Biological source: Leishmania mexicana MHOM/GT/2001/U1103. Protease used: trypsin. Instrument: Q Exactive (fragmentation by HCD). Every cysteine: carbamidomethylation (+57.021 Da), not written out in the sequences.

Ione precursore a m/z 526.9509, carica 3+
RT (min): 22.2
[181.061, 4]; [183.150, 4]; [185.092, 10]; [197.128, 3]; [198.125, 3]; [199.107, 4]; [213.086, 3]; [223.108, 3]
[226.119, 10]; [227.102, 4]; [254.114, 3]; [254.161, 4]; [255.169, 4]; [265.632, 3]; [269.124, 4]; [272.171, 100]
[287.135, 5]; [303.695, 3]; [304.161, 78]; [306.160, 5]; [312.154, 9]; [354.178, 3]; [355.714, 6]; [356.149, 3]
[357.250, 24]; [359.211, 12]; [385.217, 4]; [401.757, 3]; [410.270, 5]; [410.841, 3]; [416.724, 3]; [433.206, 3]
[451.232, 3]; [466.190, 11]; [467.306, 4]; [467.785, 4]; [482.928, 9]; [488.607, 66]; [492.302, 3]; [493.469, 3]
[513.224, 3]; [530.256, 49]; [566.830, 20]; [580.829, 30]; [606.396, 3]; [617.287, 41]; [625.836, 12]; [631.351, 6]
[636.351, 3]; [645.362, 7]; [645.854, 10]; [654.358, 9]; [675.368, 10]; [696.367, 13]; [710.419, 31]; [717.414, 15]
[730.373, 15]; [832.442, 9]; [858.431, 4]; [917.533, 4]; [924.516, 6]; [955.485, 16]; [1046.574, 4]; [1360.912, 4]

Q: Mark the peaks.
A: a_2 = 185.092, b_2 = 213.086, b_4-NH3 2+ = 226.119, y_4 2+ = 265.632, y_2-NH3 = 287.135, y_2 = 304.161, b_3 = 312.154, b_7-NH3 2+ = 416.724, y_3 = 433.206, b_4-NH3 = 451.232, y_12 3+ = 488.607, y_4 = 530.256, y_5 = 617.287, y_10-NH3 2+ = 625.836, y_11-NH3 2+ = 675.368, y_6 = 730.373, b_7-NH3 = 832.442, y_7 = 858.431, y_8 = 955.485

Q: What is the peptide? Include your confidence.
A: {"DPVRRPQLSPEER": "99%"}